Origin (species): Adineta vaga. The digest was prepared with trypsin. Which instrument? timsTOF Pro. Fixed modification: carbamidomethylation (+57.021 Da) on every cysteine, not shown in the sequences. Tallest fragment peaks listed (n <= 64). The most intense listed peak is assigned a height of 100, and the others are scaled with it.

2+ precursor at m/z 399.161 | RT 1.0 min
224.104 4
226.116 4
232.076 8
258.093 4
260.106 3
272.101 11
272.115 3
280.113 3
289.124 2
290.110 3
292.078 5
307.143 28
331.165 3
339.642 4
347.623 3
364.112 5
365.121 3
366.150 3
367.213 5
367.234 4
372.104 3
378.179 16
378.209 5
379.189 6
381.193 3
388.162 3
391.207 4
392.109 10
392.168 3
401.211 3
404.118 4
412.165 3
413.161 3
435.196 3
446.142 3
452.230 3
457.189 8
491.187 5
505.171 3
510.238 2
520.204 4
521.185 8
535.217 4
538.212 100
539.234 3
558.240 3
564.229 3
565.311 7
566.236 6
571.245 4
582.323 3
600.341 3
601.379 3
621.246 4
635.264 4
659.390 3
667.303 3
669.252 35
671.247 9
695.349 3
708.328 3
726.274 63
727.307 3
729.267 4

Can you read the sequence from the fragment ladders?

The 2+ precursor ion, m/z 399.161, has neutral mass 796.307 Da.

y-ion ladder, read starting at the C-terminus, from H2O plus a proton (19.018):
y2 307.143: +288.125 = a gap consistent with C(+57.02) + K
y3 378.179: +71.036 = A
y4 538.212: +160.033 = C(+57.02)
y5 669.252: +131.040 = M
y6 726.274: +57.022 = G
From the final y ion to the whole peptide (MH+): 71.04 = A

Partial sequence: AGMCA(288.125 Da).

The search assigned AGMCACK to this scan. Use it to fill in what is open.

288.125 = C[+57.0215]K (calculated 288.126)
Peptide mass: 796.303 Da (calculated).

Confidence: very high
Annotated peaks:
int. CA: 232.08
b3: 260.11
int. MC: 292.08
y2: 307.14
y3: 378.18
int. CAC: 392.11
y4-H2O: 520.20
y4-NH3: 521.19
y4: 538.21
y5: 669.25
y6: 726.27